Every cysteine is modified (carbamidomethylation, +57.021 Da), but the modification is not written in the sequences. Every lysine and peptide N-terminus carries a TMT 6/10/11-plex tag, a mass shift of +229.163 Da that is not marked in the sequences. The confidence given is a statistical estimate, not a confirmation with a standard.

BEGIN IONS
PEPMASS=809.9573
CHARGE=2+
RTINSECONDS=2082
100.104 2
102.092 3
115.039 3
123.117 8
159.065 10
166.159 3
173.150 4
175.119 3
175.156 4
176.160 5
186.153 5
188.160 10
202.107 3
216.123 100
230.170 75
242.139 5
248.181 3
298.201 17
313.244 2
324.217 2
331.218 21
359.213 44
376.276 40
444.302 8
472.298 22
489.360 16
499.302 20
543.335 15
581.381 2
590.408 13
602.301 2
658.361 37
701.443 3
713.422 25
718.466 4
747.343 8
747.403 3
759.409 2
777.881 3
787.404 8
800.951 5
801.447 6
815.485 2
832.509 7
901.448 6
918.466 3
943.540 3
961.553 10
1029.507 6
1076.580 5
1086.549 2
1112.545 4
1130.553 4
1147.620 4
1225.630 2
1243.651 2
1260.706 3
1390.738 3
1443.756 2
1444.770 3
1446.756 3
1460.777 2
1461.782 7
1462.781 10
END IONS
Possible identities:
1. ELADENQTLK (99%)
Calculated mass: 1617.8979 Da | Error: +1.3 ppm | Intensity explained: 56% | Bonds covered: 9 of 9 | Protein's organism: Mus musculus | Measured neutral mass: 1617.900 Da
What each peak is:
376.28  y1
489.36  y2
590.41  y3
718.47  y4
832.51  y5
961.55  y6
1076.58  y7
1147.62  y8
1260.71  y9
359.21  b1
472.30  b2
543.34  b3
658.36  b4
787.40  b5
901.45  b6
1029.51  b7
1130.55  b8
701.44  y4-NH3
815.49  y5-NH3
943.54  y6-H2O
1112.55  b8-H2O
1225.63  b9-H2O
331.22  a1
444.30  a2
759.41  a5
800.95  p-H2O^2+
801.45  p-NH3^2+
230.17  intact tag

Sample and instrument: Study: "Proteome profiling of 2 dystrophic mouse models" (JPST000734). Sample organism: Mus musculus. Sample conditions: strain: C57BL/6 background; material: tibialis anterior muscle; health: mixed: healthy and Duchenne muscular dystrophy models; multiplexed genotypes: wild type, mdx, mdx52 (3 mice each); fraction: IEF fraction 24. Proteins were proteolysed with trypsin. Instrument = Q Exactive; fragmentation = HCD.